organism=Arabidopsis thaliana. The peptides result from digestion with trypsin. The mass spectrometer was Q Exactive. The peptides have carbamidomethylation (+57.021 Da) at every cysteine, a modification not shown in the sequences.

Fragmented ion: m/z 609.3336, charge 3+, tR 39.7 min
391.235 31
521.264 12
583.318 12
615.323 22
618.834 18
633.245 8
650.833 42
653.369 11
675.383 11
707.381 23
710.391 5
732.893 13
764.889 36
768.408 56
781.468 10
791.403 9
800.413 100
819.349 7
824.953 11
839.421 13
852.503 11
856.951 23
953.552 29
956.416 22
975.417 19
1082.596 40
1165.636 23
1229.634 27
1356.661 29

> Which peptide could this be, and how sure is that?
LLADLAM(ox)ETAKYVFPK (99%)

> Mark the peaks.
800.41 is y14^2, 650.83 is y11^2, 1082.60 is y9, 764.89 is y13^2, 391.24 is y3, 953.55 is y8, 1229.63 is y10, 707.38 is y12^2, 1165.64 is y10-CH4SO, 856.95 is y15^2, 615.32 is y10^2, 732.89 is y13-CH4SO^2, 583.32 is y10-CH4SO^2, 852.50 is y7, 824.95 is y15-CH4SO^2, 653.37 is y5, 675.38 is y12-CH4SO^2, 781.47 is y6, 791.40 is y14-H2O^2

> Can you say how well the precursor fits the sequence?
The theoretical value, m/z 609.3305, yields a relative error of +5.1 ppm.

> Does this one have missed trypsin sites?
The enzyme failed to cut after K11, giving a count of 1.

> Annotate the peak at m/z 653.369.
The ion at m/z 653.369 is y5, corresponding to the last 5 residues (YVFPK), charge 1+.

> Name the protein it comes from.
Heme-binding-like protein At3g10130, chloroplastic (At3g10130, Q9SR77), residues 81 to 96; it is shared, with other genes numbering 2.